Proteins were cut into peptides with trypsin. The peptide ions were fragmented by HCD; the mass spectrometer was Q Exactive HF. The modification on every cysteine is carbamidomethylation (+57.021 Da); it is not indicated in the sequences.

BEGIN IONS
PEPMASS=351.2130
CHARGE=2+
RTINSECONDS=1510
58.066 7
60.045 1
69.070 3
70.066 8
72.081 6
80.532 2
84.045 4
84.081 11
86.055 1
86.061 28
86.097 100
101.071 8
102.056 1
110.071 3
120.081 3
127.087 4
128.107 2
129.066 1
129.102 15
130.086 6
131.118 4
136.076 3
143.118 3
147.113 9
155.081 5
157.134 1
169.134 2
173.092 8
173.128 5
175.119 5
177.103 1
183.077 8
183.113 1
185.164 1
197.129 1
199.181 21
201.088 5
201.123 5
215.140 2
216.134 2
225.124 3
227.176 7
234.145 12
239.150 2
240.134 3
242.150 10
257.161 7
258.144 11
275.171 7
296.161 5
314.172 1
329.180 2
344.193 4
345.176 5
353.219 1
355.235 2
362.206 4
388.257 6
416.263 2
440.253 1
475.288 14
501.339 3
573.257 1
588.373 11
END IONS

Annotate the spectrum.
147.113: y1, 275.171: y3, 388.257: y4, 501.339: y5, 588.373: y6, 201.088: b2, 314.172: b3, 129.102: y1-18, 130.086: y1-17, 257.161: y3-18, 258.144: y3-17, 183.077: b2-18, 296.161: b3-18, 86.061: a1, 173.092: a2, 101.071: int(AG-28), 129.066: int(AG), 173.128: int(SL-28), 183.113: int(SL-18), 199.181: int(LL-28), 201.123: int(SL), 227.176: int(LL), 242.150: int(LAG), 355.235: int(LLAG), 60.045: imm S, 84.081: imm K-17, 86.097: imm L/I

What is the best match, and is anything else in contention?
* [Acetyl]-ASLLAGK	85%
* none of these	15%

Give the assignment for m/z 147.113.
Assignment for m/z 147.113: y1, i.e. the last residue (K), charge 1+.

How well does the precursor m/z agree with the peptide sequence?
Calculated m/z 351.2132 implies an error of -0.7 ppm.

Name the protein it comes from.
Acyl-coenzyme A thioesterase 1 (ACOT1, Q86TX2), residues 175 to 181 (shared; other genes: 1).

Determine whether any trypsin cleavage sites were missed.
No.